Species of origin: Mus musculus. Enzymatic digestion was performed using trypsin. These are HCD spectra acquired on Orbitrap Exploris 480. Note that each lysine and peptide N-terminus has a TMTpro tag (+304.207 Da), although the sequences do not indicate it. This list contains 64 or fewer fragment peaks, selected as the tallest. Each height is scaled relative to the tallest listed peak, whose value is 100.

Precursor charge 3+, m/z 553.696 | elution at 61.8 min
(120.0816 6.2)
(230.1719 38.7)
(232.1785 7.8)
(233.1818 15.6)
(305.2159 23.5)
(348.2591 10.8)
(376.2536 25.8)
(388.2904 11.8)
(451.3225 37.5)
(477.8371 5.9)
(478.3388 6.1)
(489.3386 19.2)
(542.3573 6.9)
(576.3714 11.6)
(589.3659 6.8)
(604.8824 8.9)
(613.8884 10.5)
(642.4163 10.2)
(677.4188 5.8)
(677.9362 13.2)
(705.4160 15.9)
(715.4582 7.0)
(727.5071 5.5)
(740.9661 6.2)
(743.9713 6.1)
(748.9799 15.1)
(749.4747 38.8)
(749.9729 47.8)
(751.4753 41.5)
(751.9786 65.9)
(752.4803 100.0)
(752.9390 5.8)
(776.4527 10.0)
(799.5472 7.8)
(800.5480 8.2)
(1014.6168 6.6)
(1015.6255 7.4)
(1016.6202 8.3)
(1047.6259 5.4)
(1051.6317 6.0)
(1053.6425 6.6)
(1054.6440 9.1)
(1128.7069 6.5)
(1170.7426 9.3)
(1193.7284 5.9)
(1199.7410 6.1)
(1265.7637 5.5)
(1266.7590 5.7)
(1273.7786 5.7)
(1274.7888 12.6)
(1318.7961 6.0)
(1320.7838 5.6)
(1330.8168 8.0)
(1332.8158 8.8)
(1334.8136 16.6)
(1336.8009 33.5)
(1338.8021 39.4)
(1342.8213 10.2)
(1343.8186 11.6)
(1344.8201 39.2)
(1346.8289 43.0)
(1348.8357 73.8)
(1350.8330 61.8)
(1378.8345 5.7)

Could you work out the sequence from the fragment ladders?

The 3+ precursor at m/z 553.696 corresponds to a neutral mass of 1658.066 Da.

b ions read from the N-terminal end; the starting point is a proton (1.007):
b1 376.2536: +375.2463 = A with the terminal +304.21
b2 489.3386: +113.0850 = L/I
b3 576.3714: +87.0328 = S
b4 705.4160: +129.0446 = E
b5 776.4527: +71.0367 = A
The last b ion falls 864.61 short of MH+ minus water, which corresponds to a gap consistent with K(+304.21) + K(+304.21)

Reading, N- to C-terminus: ALSEA(864.61 Da) (unresolved stretches are given as masses). Each L may be isoleucine.

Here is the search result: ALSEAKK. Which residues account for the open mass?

K(+304.21)K(+304.21) accounts for the 864.61 gap (calc. 864.604).
Total: 1658.055 Da calculated, 1658.066 Da from the precursor.

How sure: 0.99
What each peak is: 305.2159 (intact tag), 348.2591 (a1), 376.2536 (b1), 451.3225 (y1), 477.8371 (y3 2+), 478.3388 (y3 2+ 13C), 489.3386 (b2), 542.3573 (y4 2+), 576.3714 (b3), 604.8824 (b6 2+), 642.4163 (y6 2+), 677.4188 (a4), 705.4160 (b4), 776.4527 (b5), 1170.7426 (y5)